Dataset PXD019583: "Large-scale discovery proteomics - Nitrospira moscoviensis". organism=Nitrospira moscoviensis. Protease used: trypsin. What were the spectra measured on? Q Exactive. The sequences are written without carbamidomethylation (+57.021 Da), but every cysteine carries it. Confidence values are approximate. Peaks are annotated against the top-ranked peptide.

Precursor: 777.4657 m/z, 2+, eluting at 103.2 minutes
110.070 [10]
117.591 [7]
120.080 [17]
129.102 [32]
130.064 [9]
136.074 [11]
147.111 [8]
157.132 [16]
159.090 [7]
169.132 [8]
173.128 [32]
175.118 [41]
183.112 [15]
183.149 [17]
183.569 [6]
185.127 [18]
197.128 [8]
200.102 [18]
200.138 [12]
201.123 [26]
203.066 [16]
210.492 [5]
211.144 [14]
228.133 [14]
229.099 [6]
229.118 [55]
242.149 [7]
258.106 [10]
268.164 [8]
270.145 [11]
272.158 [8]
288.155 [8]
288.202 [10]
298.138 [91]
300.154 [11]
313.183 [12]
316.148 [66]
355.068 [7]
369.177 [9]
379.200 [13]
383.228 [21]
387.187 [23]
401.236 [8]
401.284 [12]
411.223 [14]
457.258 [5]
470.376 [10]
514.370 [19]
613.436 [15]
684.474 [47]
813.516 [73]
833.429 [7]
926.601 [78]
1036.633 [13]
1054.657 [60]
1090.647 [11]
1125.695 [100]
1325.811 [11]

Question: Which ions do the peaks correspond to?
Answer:
m/z 175.118: y1
m/z 288.202: y2
m/z 401.284: y3
m/z 514.370: y4
m/z 613.436: y5
m/z 684.474: y6
m/z 813.516: y7
m/z 926.601: y8
m/z 1054.657: y9
m/z 1125.695: y10
m/z 1325.811: y12
m/z 229.118: b2
m/z 316.148: b3
m/z 298.138: b3-H2O
m/z 411.223: b4-H2O
m/z 201.123: a2
m/z 288.155: a3
m/z 157.132: int(IA-CO)
m/z 185.127: int(IA)
m/z 200.102: int(AQ)
m/z 203.066: int(DS)
m/z 242.149: int(QL)
m/z 272.158: int(SIA)
m/z 300.154: int(EAV)
m/z 313.183: int(IAQ)
m/z 387.187: int(DSIA)

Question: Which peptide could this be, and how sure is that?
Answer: IDSIAQLEAVLLLR
Estimated confidence: very high

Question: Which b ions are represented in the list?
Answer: b2 and b3.

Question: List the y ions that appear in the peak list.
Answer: y1, y2, y3, y4, y5, y6, y7, y8, y9, y10 and y12.